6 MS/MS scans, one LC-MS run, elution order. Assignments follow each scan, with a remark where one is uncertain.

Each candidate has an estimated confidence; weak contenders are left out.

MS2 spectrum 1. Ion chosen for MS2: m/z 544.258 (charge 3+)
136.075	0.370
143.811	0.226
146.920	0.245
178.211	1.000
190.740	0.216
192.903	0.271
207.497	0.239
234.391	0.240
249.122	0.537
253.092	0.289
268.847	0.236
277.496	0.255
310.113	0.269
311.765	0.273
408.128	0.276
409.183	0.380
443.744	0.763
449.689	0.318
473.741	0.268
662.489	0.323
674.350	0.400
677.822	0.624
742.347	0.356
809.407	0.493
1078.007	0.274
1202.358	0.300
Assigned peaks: 809.41 (y7) | 473.74 (y8^2) | 677.82 (y12^2) | 742.35 (y13^2) | 249.12 (a2) | 310.11 (internal GHD) | 409.18 (internal GHDV) | 136.08 (imm(Y))
Rank 1: FEGHDVHAEYASLR
Confidence: 90%
Lower-ranked matches: n/a

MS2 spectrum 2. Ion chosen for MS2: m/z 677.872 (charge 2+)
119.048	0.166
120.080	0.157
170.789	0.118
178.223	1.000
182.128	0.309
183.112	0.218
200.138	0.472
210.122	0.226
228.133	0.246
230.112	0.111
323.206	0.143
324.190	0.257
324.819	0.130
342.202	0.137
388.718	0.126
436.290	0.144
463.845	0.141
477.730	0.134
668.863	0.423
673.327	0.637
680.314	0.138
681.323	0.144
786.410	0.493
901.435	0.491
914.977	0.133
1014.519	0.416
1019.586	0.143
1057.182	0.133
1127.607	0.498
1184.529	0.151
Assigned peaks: 673.33 (y5) | 786.41 (y6) | 901.44 (y7) | 1014.52 (y8) | 1127.61 (y9) | 228.13 (b2) | 210.12 (b2-18) | 323.21 (b3-18) | 324.19 (b3-17) | 436.29 (b4-18) | 200.14 (a2) | 668.86 (precursor-18^2) | 342.20 (internal LLD) | 120.08 (imm(F))
Rank 1: QVLLDIYTSFR
Confidence: 99%
Lower-ranked matches: n/a

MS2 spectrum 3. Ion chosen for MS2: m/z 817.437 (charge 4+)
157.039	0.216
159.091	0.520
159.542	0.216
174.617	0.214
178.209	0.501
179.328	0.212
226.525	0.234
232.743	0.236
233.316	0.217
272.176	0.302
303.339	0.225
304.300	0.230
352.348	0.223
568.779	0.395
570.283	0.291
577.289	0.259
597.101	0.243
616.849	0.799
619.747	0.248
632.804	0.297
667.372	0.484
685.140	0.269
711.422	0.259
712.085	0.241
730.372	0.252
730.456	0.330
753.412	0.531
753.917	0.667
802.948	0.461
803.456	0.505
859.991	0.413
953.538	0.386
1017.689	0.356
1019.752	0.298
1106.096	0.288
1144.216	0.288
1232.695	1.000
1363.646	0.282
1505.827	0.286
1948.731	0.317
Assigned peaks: 730.46 (y7) | 1232.70 (y11) | 616.85 (y11^2) | 667.37 (y12^2) | 1505.83 (y14) | 753.41 (y14^2) | 802.95 (y15^2) | 568.78 (b11^2) | 632.80 (b12^2) | 1363.65 (b13) | 159.09 (imm(W)) | 753.92 (y14^2+i) | 803.46 (y15^2+i)
Rank 1: ALAQMHLDAGQQVWLVTATPYELAATIAKR
Confidence: 60%
Lower-ranked matches: n/a

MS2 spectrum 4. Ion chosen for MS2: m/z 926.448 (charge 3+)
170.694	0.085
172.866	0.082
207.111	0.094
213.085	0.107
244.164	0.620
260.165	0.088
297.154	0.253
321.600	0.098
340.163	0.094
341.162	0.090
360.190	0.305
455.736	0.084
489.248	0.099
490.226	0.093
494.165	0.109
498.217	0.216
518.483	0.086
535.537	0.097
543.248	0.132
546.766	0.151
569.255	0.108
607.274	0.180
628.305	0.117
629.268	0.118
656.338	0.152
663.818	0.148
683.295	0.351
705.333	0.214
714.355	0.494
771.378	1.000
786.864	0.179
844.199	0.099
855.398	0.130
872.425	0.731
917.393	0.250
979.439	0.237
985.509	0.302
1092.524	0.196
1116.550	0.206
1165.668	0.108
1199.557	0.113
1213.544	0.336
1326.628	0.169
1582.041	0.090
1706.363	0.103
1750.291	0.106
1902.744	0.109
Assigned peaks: 244.16 (y2) | 489.25 (y4) | 714.36 (y6) | 771.38 (y7) | 872.43 (y8) | 985.51 (y9) | 1116.55 (y10) | 917.39 (b9) | 1213.54 (b12) | 1326.63 (b13) | 855.40 (y8-17) | 207.11 (a2) | 213.09 (internal PD) | 297.15 (internal PAQ) | 340.16 (internal PQN) | 498.22 (internal PDLGD) | 569.26 (internal PDLGDA)
Rank 1: YAPDLGDANPAQIYTAMLTGPQNMPK
Confidence: 90%
Lower-ranked matches: n/a

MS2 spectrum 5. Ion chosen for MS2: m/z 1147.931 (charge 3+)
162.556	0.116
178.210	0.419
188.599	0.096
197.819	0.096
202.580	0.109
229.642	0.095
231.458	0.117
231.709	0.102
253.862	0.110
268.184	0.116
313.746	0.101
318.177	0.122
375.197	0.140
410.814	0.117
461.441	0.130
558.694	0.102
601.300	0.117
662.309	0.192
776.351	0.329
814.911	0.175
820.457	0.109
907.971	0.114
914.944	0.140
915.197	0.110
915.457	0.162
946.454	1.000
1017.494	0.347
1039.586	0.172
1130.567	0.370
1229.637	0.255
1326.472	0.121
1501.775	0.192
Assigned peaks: 318.18 (y3) | 375.20 (y4) | 662.31 (y7) | 776.35 (y8) | 946.45 (y10) | 1017.49 (y11) | 1130.57 (y12) | 1229.64 (y13) | 814.91 (b17^2) | 914.94 (b19^2)
Rank 1: TAEALDGSSVTRLAQAGAELGLTVIAGINESAGNGK
Confidence: 90%
Lower-ranked matches: n/a

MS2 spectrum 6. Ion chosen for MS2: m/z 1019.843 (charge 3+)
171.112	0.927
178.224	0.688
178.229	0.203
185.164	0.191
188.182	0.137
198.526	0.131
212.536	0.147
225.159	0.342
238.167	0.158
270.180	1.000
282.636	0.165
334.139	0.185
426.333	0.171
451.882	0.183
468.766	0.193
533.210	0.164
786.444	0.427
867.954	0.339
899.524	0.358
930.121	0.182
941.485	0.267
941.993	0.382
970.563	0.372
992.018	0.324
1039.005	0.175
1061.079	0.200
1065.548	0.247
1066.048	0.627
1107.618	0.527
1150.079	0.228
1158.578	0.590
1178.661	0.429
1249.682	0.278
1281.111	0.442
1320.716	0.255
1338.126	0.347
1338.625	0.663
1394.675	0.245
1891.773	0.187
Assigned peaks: 786.44 (y7) | 899.52 (y8) | 970.56 (y9) | 1107.62 (y10) | 1178.66 (y11) | 1249.68 (y12) | 1320.72 (y13) | 867.95 (y17^2) | 941.49 (y18^2) | 992.02 (y19^2) | 1065.55 (y20^2) | 1158.58 (y22^2) | 1338.13 (y25^2) | 1394.68 (y26^2) | 171.11 (b2) | 270.18 (b3) | 1150.08 (y22-17^2) | 334.14 (internal GEF) | 941.99 (y18^2+i) | 1338.63 (y25^2+i)
Rank 1: VAVIDDEGEFTFGELDAAAHALANELLAR
Confidence: 99%
Lower-ranked matches: n/a

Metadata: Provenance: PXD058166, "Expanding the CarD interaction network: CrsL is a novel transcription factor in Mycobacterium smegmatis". Sampled organism(s): Mycolicibacterium smegmatis. FLAG pull-downs were used to find interaction partners of the essential transcription factor CarD and of ApeB in Mycobacterium smegmatis. Eluates from CarD-FLAG, ApeB-FLAG and untagged wild-type strains were analysed at exponential and stationary growth phase, one run each. Sample details: material: cells; genotype: ApeB-FLAG; treatment: anhydrotetracycline induction; dose: 10 ng/mL anhydrotetracycline; time: stationary phase (24 h); medium: Middlebrook 7H9 with 0.2% glycerol and 0.05% Tween 80; extract: anti-FLAG immunoprecipitation eluate. The proteins had been digested by trypsin. The spectra come from Orbitrap Fusion Lumos, and fragmentation was by HCD.